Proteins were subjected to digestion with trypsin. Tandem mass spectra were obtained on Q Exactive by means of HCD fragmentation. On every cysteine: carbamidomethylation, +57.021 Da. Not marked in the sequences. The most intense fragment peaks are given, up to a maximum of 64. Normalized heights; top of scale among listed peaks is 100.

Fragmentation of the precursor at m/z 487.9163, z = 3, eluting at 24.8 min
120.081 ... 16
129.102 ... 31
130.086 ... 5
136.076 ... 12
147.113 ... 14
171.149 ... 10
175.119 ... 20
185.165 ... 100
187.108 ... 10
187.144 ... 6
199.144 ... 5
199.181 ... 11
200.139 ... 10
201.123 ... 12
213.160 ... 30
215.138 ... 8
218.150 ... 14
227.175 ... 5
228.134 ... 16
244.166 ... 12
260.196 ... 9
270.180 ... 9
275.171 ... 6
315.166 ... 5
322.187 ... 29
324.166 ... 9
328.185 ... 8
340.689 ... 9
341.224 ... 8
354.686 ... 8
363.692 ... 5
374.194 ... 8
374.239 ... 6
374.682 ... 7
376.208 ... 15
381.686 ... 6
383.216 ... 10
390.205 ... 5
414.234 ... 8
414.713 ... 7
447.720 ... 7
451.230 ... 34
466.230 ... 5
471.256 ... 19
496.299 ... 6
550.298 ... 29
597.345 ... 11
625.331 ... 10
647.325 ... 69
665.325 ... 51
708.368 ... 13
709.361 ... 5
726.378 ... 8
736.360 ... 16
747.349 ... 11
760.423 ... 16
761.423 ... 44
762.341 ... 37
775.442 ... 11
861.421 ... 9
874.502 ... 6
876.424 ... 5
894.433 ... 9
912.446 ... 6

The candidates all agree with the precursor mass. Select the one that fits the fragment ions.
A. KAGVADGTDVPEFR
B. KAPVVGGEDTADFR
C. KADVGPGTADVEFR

C
Series b and y, matched ions: 5 for A, 3 for B and 16 for C.

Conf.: very strong
Fragment assignments: 665.325 [y5] | 451.230 [y3] | 322.187 [y2] | 550.298 [y4] | 175.119 [y1] | 471.256 [b5] | 736.360 [y6] | 120.081 [F immonium] | 708.368 [b8-18] | 625.331 [b7] | 200.139 [b2] | 894.433 [y8] | 354.686 [b8-18^2] | 726.378 [b8] | 414.234 [b4] | 447.720 [y8^2] | 912.446 [b10] | 363.692 [b8^2] | 315.166 [b3] | 876.424 [y8-18] | 390.205 [b9-18^2]